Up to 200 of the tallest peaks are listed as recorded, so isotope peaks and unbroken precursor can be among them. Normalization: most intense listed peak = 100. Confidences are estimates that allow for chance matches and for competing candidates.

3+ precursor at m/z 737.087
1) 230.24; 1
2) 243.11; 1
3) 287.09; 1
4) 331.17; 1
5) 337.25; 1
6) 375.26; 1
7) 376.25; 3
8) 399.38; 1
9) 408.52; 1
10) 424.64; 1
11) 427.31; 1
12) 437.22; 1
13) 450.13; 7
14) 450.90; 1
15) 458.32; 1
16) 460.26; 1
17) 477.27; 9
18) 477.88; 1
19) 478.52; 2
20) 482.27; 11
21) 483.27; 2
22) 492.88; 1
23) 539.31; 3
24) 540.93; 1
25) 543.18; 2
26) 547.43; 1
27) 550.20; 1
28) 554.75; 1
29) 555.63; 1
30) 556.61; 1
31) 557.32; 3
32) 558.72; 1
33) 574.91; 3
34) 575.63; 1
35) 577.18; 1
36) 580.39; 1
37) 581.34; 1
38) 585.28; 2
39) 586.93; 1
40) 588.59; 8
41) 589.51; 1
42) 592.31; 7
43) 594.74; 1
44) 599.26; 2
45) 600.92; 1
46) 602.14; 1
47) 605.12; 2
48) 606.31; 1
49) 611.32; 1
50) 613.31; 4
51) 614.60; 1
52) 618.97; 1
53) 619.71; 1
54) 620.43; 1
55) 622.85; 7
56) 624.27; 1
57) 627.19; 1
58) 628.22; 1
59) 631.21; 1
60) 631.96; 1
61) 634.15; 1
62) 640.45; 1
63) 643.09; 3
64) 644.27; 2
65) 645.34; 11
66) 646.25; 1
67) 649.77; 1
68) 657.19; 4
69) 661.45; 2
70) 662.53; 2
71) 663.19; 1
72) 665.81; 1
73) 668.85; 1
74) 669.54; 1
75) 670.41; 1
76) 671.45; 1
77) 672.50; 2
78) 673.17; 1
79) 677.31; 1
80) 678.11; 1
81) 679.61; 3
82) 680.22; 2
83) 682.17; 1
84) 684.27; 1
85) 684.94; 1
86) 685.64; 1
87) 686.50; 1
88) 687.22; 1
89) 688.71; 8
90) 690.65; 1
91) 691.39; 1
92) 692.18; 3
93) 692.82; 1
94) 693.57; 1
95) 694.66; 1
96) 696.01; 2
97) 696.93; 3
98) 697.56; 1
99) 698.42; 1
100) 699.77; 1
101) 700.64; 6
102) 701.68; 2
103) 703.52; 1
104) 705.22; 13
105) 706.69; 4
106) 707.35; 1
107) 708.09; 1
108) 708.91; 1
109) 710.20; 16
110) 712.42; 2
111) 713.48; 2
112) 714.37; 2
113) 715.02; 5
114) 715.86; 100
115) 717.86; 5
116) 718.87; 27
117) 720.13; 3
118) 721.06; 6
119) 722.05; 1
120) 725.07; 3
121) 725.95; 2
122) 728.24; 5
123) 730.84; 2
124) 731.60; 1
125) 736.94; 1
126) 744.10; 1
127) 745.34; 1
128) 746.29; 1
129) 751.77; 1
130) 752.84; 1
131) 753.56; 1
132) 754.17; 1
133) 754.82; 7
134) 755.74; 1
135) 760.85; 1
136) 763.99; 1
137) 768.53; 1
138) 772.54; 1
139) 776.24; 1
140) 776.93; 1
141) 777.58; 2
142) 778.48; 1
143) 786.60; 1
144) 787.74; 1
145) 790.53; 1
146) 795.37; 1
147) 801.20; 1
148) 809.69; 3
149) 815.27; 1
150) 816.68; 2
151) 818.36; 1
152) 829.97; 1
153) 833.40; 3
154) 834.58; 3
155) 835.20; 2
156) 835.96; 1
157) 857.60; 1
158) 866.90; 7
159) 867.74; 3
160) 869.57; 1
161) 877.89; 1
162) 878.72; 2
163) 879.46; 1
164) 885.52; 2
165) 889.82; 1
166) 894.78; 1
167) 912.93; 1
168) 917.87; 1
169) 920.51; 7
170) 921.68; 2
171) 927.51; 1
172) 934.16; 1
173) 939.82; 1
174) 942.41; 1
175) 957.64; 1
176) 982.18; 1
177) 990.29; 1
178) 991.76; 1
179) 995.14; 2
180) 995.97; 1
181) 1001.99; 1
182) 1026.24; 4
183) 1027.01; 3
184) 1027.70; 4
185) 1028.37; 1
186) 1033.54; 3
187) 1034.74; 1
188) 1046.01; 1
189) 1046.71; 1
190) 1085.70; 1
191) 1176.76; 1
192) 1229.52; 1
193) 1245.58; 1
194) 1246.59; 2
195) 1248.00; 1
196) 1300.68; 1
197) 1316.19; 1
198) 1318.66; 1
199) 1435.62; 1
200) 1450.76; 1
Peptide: [TMT6plex]-NK[TMT6plex]M[Oxidation]DNVISQLDTK[TMT6plex], near certain, 99%
PTMs: a TMT 6/10/11-plex tag on the N-terminus, a TMT 6/10/11-plex tag on K2, oxidation on M3 and a TMT 6/10/11-plex tag on K13
Monoisotopic mass: 2208.2393 Da
Intensity explained: 22%
From protein: Endoplasmic oxidoreductin-1 (ERO1, Q03103)
Protein positions: 304-316
Protein's organism: Saccharomyces cerevisiae
Observed mass: 2208.239 Da
Order not fixed by the main ion series: N1-K2, M3-D4
Peak labels:
705.22	y4
645.34	b7++
482.27	b4++
477.27	y2
588.59	b6++
688.71	b8++
920.51	y6
866.90	b11++
754.82	y11++
592.31	y3
809.69	b10++
539.31	b5++
376.25	y1
1033.54	y7
833.40	y5
1246.59	y9
921.68	y6 M+1
1034.74	y7 M+1

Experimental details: Sample source (organism): Saccharomyces cerevisiae. Experimental condition: run type: fraction series; method: TMT 2-plex, multinotch SPS-MS3, Orbitrap Fusion; fraction: super-fraction 11. Low-resolution MS/MS; allow 0.5 m/z on fragment masses.